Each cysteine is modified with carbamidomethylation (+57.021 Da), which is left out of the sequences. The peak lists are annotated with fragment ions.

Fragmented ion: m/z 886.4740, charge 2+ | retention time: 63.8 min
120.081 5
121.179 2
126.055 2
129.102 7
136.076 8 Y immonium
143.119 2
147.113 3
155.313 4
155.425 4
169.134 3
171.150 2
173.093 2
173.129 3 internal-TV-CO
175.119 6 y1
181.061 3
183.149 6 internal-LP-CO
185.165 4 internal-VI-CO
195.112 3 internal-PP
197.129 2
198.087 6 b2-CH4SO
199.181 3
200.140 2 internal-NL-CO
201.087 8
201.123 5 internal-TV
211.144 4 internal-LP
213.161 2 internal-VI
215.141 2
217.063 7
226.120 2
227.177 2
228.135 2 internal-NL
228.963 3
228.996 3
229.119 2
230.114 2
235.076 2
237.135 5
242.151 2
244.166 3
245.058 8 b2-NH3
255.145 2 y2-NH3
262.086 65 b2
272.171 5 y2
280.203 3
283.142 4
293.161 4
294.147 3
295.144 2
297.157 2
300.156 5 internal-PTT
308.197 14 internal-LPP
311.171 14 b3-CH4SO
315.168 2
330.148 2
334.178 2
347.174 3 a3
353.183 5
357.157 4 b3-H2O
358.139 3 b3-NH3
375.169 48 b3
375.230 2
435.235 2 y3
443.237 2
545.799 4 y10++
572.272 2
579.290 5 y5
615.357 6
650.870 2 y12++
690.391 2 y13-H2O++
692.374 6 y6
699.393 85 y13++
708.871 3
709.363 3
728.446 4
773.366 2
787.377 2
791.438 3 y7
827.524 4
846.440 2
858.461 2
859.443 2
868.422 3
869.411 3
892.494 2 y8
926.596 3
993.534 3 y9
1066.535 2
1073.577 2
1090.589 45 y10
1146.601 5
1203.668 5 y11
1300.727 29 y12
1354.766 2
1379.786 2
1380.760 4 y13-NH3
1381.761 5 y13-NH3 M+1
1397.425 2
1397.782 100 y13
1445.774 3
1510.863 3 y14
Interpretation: M(+15.99)NLPPLPTTVIGSYPR
Estimated confidence: 99%
Modifications: oxidation on M1
Calculated monoisotopic mass: 1770.9338 Da
Error: -0.2 ppm
Share of listed intensity explained: 75%
Bond coverage: 13 of 15
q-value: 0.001
Neutral mass: 1770.933 Da
Order not fixed by the main ion series: M1-N2, G12-S13

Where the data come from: Recorded for this sample: organism: Metallosphaera javensis; material: whole cells; treatment: none (host monoculture). Proteins were subjected to digestion with trypsin. The measurements used Orbitrap Exploris 480 as the mass spectrometer and HCD for fragmentation.